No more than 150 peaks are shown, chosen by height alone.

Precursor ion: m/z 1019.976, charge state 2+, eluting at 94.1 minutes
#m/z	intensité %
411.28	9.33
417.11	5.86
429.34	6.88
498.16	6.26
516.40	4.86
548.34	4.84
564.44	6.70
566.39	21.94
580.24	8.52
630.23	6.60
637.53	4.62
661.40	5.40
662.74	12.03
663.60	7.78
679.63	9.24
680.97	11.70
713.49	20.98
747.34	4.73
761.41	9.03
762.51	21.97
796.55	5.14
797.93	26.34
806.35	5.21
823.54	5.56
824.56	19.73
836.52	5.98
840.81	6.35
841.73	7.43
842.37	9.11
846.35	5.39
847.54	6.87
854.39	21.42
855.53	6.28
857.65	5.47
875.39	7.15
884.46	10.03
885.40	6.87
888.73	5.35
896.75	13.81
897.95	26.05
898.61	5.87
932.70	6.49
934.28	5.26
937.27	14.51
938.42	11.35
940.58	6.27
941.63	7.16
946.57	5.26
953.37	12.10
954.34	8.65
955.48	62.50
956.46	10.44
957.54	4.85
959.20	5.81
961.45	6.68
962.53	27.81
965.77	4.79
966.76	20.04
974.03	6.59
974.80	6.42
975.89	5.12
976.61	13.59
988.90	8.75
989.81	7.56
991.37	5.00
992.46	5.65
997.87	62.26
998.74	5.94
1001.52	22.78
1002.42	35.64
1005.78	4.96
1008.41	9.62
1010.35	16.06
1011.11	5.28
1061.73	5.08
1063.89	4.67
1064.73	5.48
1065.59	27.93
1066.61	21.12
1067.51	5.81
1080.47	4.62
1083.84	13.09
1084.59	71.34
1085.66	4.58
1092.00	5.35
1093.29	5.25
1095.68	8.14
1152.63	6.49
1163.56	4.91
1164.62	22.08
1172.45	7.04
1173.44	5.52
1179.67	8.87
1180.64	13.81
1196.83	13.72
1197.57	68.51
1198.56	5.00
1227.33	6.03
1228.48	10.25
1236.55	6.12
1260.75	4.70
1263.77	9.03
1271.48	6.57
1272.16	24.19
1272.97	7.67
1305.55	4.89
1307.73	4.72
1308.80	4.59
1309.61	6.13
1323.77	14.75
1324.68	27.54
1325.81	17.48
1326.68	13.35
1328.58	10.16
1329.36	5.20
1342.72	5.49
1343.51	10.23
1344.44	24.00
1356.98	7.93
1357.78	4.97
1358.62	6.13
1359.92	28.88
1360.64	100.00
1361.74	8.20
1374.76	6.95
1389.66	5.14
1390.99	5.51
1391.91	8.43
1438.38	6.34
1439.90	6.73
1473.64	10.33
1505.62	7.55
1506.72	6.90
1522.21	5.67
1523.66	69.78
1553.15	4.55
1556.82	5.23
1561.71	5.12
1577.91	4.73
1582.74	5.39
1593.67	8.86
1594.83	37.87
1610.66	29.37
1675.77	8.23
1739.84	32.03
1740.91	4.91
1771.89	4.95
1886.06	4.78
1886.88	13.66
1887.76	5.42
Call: DESLAYYIENQFHEFK(+6.02) - near certain
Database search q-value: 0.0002
Source protein: Transferrin receptor protein 1 (Tfrc, Q62351)
Residues: 164-179
Neutral mass: 2037.937 Da
Residues whose order the peaks leave open: E9-Q11
Assigned peaks:
- y3-H2O, 411.28
- y3, 429.34
- b5-H2O, 498.16
- b5, 516.40
- y4-H2O, 548.34
- y4, 566.39
- b6-H2O, 661.40
- y10²⁺, 680.97
- y5, 713.49
- y11²⁺, 762.51
- y12²⁺, 797.93
- y6-H2O, 823.54
- b7-H2O or y6-NH3, 824.56
- b7, 842.37
- y13²⁺, 854.39
- y14²⁺, 897.95
- y7 or b8, 955.48
- y15²⁺, 962.53
- y8, 1084.59
- y8 isotope, 1085.66
- y9-H2O, 1179.67
- b10-H2O or y9-NH3, 1180.64
- y9, 1197.57
- b11-NH3, 1309.61
- y10-H2O, 1342.72
- y10, 1360.64
- y10 isotope, 1361.74
- b12, 1473.64
- y11, 1523.66
- b13-NH3, 1593.67
- y12, 1594.83
- b13, 1610.66
- b14, 1739.84
- b14 isotope, 1740.91
- b15, 1886.88
- b15 isotope, 1887.76

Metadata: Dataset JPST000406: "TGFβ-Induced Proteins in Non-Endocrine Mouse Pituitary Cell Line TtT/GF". Organism: Mus musculus. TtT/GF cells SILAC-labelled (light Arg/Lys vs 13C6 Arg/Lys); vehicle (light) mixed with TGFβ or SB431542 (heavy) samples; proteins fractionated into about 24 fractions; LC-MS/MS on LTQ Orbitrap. Experimental condition: strain: TtT/GF; material: cultured cells; silac mix: vehicle (light) and TGFβ (heavy); fraction: fraction 3. The proteins had been digested by trypsin. Measurements were performed with LTQ Orbitrap as the instrument. MS2 resolution: low (0.5 m/z tolerance).